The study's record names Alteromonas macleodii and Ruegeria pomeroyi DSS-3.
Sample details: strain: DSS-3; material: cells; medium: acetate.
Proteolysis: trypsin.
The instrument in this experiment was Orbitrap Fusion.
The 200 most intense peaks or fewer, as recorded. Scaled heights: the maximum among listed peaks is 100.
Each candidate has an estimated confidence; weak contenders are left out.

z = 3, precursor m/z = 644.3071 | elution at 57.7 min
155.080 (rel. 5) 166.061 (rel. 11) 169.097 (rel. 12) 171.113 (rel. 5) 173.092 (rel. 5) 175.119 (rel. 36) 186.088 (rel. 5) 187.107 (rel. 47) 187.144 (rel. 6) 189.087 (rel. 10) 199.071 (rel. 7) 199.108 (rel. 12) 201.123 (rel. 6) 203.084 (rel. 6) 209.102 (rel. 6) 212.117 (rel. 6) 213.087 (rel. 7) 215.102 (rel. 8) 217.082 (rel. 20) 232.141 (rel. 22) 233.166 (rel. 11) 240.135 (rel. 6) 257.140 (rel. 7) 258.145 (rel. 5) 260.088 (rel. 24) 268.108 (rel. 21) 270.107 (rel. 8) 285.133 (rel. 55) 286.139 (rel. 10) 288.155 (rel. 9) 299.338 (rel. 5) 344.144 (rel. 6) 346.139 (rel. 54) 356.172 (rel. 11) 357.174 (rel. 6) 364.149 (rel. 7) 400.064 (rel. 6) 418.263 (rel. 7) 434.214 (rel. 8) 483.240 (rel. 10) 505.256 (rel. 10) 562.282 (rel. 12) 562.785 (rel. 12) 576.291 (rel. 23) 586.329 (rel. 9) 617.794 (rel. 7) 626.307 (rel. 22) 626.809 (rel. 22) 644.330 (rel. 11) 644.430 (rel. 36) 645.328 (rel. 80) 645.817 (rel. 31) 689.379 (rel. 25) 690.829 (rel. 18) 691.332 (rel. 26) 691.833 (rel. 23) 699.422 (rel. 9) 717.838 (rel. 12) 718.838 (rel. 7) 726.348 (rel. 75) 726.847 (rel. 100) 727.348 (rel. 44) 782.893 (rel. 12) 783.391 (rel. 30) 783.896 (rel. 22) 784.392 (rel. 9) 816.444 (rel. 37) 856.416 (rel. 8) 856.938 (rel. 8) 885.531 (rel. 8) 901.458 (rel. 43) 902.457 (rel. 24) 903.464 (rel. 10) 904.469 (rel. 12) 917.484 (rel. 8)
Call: FHASETKNDPDLAAGMAR (confidence 90%)
Modified residues: none; Error: -0.4 ppm; Matched intensity: 23%; Bond coverage: 8 of 17; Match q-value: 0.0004; Source protein: Phosphoglycerate kinase (pgk, Q5LR94); Residues: 119-136; Neutral mass: 1929.899 Da; Residues whose order the peaks leave open: F1-H2, S4-D9, P10-D11, G15-A17
Interpreted peaks: 175.119: y1; 209.102: y4-NH3^2; 257.140: a2; 285.133: b2; 286.139: b2 iso1; 356.172: b3; 357.174: b3 iso1; 434.214: y4; 505.256: y5; 576.291: y6; 689.379: y7; 783.391: b7-H2O; 784.392: b7-H2O iso1; 901.458: y9; 902.457: y9 iso1; 903.464: y9 iso2